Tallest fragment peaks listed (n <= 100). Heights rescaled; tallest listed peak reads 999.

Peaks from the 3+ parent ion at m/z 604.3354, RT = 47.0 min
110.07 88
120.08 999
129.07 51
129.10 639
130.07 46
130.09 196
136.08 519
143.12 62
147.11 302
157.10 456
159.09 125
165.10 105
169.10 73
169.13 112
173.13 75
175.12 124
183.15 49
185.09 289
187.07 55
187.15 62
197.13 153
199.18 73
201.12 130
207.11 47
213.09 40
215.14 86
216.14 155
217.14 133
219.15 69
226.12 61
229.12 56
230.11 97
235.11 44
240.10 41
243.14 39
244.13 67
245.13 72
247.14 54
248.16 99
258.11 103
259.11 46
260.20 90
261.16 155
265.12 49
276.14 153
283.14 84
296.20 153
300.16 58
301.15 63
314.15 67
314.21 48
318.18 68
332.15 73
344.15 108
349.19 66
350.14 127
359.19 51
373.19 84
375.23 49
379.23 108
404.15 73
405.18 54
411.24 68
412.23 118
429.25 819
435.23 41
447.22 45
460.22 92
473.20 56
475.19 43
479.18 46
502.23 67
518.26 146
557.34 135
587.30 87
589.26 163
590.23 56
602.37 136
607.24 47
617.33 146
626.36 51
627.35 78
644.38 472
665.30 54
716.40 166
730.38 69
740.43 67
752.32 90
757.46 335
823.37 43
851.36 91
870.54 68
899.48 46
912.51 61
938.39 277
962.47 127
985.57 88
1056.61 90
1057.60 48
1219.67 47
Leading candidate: ITVITQGADPVVVAENGK
ID confidence: fairly confident
Modifications: none
Mass error: +0.4 ppm
Matched intensity: 19%
Bond coverage: 9 of 17
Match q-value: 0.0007
Observed mass: 1809.984 Da
Stretches of unproven order: I1-T2, I4-D9, P10-V11, N16-G17
What each peak is: 129.10 y1-H2O, 130.09 y1-NH3, 147.11 y1, 187.15 a2, 197.13 b2-H2O, 215.14 b2, 296.20 b3-H2O, 300.16 y6-H2O(2+), 301.15 y3-NH3, 314.21 b3, 318.18 y3, 447.22 y4, 518.26 y5, 617.33 y6, 716.40 y7, 899.48 b9, 912.51 y9
Further peaks fit a co-eluting peptide: SPFQEYADILSKPANK (3+), giving 185.09 b2, 261.16 y2, 429.25 y4, 460.22 b4, 557.34 y5, 589.26 b5, 644.38 y6, 752.32 b6, 757.46 y7, 823.37 b7, 870.54 y8, 938.39 b8, 985.57 y9, 1056.61 y10, 1219.67 y11

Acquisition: The protein sample was treated with trypsin for digestion. Acquired with HCD fragmentation.